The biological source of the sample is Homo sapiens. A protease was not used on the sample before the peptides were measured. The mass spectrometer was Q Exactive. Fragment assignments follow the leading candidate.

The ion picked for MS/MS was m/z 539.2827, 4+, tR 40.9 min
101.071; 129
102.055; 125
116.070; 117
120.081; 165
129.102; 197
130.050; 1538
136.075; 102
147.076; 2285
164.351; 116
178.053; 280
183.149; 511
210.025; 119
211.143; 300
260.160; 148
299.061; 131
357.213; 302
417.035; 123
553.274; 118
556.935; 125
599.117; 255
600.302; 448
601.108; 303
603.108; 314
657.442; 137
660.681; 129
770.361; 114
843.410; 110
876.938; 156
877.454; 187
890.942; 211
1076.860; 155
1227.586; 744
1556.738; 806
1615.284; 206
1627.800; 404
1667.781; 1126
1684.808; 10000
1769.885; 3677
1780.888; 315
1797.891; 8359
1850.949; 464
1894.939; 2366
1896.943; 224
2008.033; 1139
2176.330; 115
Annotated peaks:
* 147.08 = y1 +Q
* 260.16 = y2 +L
* 357.21 = y3 +P
* 1227.59 = b10
* 1556.74 = b13 +SLE
* 1627.80 = b14 +A
* 1684.81 = b15 +G
* 1797.89 = b16 +L
* 1894.94 = b17 +P
* 2008.03 = b18 +L
* 130.05 = y1-NH3
* 770.36 = b13-NH3++
* 1667.78 = b15-NH3
* 1780.89 = b16-NH3
* 890.94 = b16-NH3++
* 183.15 = int LP-CO
* 211.14 = int LP
* 101.07 = Q immonium
* 102.06 = E immonium
Top hit: RGWRPSSREDSLEAGLPLQ
Confidence: highly likely, 90%
Competing matches: none found
Modifications: none
Formula: C92H148N30O30
Theoretical neutral mass: 2153.0978 Da
Matched intensity: 78%
Bond coverage: 7 of 18
From protein: Chromogranin-A (CHGA, P10645)
Protein positions: 392-410
Species: Homo sapiens
Neutral mass: 2153.102 Da
Residues the ladder does not order: R1-D10, S11-E13